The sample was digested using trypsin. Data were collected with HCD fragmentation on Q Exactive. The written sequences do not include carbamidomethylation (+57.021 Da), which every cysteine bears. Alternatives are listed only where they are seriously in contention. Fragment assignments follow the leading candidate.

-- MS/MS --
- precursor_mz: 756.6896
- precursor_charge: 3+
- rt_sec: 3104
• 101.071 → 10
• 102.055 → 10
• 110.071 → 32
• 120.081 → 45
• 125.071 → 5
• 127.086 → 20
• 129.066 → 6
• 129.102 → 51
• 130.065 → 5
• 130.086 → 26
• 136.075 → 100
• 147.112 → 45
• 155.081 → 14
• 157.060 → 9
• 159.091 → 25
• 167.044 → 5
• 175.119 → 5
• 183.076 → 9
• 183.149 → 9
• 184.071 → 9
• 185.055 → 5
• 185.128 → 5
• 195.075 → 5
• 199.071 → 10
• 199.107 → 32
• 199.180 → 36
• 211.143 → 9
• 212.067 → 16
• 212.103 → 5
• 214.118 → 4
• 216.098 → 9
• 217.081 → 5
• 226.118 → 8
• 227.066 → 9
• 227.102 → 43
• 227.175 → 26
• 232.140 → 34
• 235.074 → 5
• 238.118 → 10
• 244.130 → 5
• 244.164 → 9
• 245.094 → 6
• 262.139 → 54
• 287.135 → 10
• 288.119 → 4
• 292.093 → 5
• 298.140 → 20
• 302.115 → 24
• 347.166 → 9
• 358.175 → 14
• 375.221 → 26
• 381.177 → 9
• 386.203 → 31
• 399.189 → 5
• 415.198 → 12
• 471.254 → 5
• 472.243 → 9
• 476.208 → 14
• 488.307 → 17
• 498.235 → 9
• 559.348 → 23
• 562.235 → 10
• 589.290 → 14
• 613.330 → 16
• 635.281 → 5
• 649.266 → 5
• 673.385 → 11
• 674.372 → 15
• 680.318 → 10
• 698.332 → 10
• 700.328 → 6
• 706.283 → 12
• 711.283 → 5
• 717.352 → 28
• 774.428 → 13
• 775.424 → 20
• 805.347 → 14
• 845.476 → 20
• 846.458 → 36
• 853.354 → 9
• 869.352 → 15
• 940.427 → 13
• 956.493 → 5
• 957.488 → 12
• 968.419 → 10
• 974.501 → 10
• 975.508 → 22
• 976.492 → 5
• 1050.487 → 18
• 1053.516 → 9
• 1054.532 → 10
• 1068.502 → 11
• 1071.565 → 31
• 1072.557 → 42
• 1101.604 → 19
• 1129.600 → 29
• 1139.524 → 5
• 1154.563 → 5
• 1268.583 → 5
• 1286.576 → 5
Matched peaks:
y1 +K	147.112
y2 +D	262.139
y3 +I	375.221
y4 +L	488.307
y5 +A	559.348
y6 +N	673.385
y7 +T	774.428
y8 +A	845.476
y9 +E	974.501
y10 +P	1071.565
b2 +GP	155.081
b3 +M[+15.9949]	302.115
b4 +I	415.198
b5 +M[+15.9949]	562.235
b6 +S	649.266
b7 +G	706.283
b8 +Y	869.352
b9 +V	968.419
y1-H2O	129.102
y1-NH3	130.086
y2-H2O	244.130
y9-H2O	956.493
y9-NH3	957.488
y10-NH3	1054.532
b3-CH4SO	238.118
b5-CH4SO	498.235
b8-CH4SO	805.347
a2	127.086
a9	940.427
internal-ATN	287.135
internal-M[+15.9949]SG	292.093
internal-PEA	298.140
internal-PEAT	399.189
immonium E	102.055
immonium Y	136.075
Ranked matches:
- GPM[+15.9949]IM[+15.9949]SGYVNDPEATNALIDK [0.99]
Mods: oxidation on M3 and oxidation on M5 | Elemental formula: C96H154N24O35S2 | Calculated mass: 2267.0450 Da | Share of listed intensity explained: 43% | Bond coverage: 18 of 20 | Precursor neutral mass: 2267.047 Da